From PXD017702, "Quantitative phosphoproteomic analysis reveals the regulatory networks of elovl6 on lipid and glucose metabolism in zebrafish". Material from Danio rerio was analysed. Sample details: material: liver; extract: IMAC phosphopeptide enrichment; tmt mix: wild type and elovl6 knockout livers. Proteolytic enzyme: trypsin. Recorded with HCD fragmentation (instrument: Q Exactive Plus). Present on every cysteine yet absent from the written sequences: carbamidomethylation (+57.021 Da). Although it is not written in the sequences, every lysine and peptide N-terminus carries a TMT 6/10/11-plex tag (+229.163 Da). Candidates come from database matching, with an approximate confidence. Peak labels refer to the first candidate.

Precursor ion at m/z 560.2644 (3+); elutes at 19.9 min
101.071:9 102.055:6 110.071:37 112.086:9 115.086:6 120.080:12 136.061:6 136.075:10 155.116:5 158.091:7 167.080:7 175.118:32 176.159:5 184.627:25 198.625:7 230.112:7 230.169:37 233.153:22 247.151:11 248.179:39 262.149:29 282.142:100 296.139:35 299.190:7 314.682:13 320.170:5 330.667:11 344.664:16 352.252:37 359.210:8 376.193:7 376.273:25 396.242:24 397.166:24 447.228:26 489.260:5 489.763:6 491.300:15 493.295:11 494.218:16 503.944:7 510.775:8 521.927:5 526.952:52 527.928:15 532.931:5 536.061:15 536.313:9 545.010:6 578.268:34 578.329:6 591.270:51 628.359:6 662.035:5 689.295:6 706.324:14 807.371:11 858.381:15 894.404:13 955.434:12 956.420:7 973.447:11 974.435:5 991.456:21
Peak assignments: 101.07 (imm Q), 112.09 (imm R-NH3), 158.09 (y1-NH3), 175.12 (y1), 230.17 (cleaved tag), 262.15 (y2), 282.14 (internal PPS), 344.66 (y6-H2O 2+), 376.19 (y3), 396.24 (b2-H3PO4), 397.17 (b1), 447.23 (y4), 493.30 (b3-H3PO4), 494.22 (b2), 578.27 (y5), 591.27 (b3), 689.30 (y6-NH3), 706.32 (y6), 807.37 (y7), 894.40 (y8), 955.43 (b7-H2O), 973.45 (b7), 974.44 (y9-NH3), 991.46 (y9)
Sequence: S(+79.97)PPPPSTQMANSR - 99%
Formula: C64[13C]4H113N19[15N]O25PS
Theoretical neutral mass: 1677.7749 Da
Explained intensity: 50%
Backbone bonds with an ion: 12 of 12
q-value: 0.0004
From protein: Myocyte enhancer factor 2D MEF2D (mef2d, Q98870)
Protein positions: 250-262
Protein's organism: Danio rerio
Observed mass: 1677.771 Da